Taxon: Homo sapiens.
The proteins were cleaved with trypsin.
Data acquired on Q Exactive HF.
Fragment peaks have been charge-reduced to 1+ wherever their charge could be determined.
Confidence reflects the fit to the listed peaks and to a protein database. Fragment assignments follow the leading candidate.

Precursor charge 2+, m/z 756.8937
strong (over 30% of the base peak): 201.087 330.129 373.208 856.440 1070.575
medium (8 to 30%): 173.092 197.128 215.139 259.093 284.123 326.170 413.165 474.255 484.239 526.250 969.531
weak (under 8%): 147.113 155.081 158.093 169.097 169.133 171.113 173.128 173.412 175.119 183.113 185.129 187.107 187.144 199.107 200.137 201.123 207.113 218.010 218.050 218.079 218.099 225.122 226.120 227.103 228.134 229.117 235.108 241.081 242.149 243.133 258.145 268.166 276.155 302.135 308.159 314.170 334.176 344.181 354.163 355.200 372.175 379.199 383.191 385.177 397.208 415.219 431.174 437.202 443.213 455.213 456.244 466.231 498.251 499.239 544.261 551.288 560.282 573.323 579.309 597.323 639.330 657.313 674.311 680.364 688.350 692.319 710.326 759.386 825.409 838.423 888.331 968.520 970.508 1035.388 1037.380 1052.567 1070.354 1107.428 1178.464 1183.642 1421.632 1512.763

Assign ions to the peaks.
147.113 is y1 | 276.155 is y2 | 373.208 is y3 | 474.255 is y4 | 573.323 is y5 | 688.350 is y6 | 759.386 is y7 | 856.440 is y8 | 969.531 is y9 | 1070.575 is y10 | 201.087 is b2 | 330.129 is b3 | 443.213 is b4 | 544.261 is b5 | 258.145 is y2-H2O | 355.200 is y3-H2O | 456.244 is y4-H2O | 838.423 is y8-H2O | 1052.567 is y10-H2O | 526.250 is b5-H2O | 639.330 is b6-H2O | 173.092 is a2 | 302.135 is a3 | 415.219 is a4 | 169.097 is int(PA) | 171.113 is int(TP-CO) | 173.128 is int(VT-CO) | 183.113 is int(VT-H2O) | 187.144 is int(IT-CO) | 197.128 is int(IT-H2O) | 199.107 is int(TP) | 201.123 is int(VT) | 215.139 is int(IT) | 225.122 is int(EI-H2O) | 227.103 is int(PE) | 241.081 is int(EE-H2O) | 243.133 is int(EI) | 259.093 is int(EE) | 284.123 is int(PAD) | 326.170 is int(EIT-H2O) | 344.181 is int(EIT) | 354.163 is int(EEI-H2O) | 372.175 is int(EEI) | 383.191 is int(PADV) | 397.208 is int(IPAD) | 484.239 is int(PADVT)

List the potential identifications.
AEEITIPADVTPEK (0.99)

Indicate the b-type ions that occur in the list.
b2, b3, b4 and b5.